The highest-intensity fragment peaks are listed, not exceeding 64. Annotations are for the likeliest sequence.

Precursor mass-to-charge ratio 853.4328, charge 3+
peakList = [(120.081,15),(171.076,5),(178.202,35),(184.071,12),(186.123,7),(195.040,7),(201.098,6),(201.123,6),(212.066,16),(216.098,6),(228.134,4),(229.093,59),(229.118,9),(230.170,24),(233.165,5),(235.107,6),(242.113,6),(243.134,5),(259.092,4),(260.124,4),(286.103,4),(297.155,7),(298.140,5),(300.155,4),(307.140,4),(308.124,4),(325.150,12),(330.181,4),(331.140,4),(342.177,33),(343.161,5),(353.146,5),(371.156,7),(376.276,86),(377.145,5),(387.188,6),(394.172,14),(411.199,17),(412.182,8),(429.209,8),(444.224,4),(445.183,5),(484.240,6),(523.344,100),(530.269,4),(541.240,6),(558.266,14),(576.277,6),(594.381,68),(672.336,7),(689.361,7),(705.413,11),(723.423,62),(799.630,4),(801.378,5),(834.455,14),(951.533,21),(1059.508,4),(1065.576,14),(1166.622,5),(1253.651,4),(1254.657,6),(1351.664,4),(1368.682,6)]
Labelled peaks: 523.34 [y2], 376.28 [y1], 594.38 [y3], 723.42 [y4], 229.09 [b2], 342.18 [b3], 230.17 [intact tag], 951.53 [y6], 411.20 [b4-18], 212.07 [b2-17], 120.08 [immonium F], 558.27 [b5-18], 834.46 [y5-18], 1065.58 [y7], 325.15 [b3-17], 705.41 [y4-18], 229.12 [int. LD], 429.21 [b4], 412.18 [b4-17], 672.34 [b6-17], 689.36 [b6], 216.10 [int. TN], 1368.68 [y10], 387.19 [int. SALD], 201.10 [a2], 235.11 [int. SF], 242.11 [int. TSA-18], 576.28 [b5], 201.12 [int. LS], 801.38 [b7-17], 243.13 [int. IE], 343.16 [int. NVE], 1166.62 [y8], 300.16 [int. ALD], 259.09 [int. EE], 1059.51 [b10-18], 260.12 [int. TSA], 1253.65 [y9], 228.13 [int. NL], 1351.66 [y10-17]
Proposed peptides:
1) NNLSFIETSALDSTNVEEAFK[TMT6plex] [0.99]
PTMs: a TMT 6/10/11-plex tag on K21
Formula: C109[13C]4H177N26[15N]O40
Monoisotopic mass: 2557.2751 Da
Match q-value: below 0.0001
Protein: Ras-related protein Rab-11B (Rab11b, P46638)
Neutral mass: 2557.277 Da

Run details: The biological source of the sample is Mus musculus. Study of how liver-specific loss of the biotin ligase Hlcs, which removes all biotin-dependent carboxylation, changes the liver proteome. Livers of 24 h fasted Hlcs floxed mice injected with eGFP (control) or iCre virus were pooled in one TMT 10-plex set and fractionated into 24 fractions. Sample conditions: run type: fraction series; material: liver; genotype: Hlcs floxed; time: 24 h fasted; tmt mix: eGFP-injected control and iCre-injected Hlcs liver knockout; fraction: 17. Cleavage enzyme: trypsin. The instrument in this experiment was Orbitrap Fusion Lumos; ions were fragmented by HCD.